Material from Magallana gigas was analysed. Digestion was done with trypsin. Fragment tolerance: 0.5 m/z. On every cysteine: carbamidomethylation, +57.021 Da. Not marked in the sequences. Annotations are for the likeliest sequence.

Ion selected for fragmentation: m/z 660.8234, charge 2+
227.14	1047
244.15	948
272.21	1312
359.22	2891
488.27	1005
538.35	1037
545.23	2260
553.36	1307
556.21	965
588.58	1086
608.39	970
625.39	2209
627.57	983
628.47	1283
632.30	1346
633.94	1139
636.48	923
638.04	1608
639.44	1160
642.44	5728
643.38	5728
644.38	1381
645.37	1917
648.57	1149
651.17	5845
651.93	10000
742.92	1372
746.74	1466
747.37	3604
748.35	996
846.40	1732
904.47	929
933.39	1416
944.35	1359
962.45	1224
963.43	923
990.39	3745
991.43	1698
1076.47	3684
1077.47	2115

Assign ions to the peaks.
mz,ion
272.21,y2 +PR
359.22,y3 +S
545.23,y5 +SV
632.30,y6 +S
747.37,y7 +D
846.40,y8 +V
933.39,y9 +S
990.39,y10 +G
962.45,b11
556.21,b7-18
944.35,b11-18
651.93,p-18(2+)
748.35,y7+i
963.43,b11+i
991.43,y10+i

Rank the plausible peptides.
GSSVGSVDSSVSPR [high, 98%]

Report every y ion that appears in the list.
y2, y3, y5, y6, y7, y8, y9 and y10.

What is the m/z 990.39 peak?
Peak m/z 990.39 -> y10: the last 10 residues (GSVDSSVSPR), charge 1+.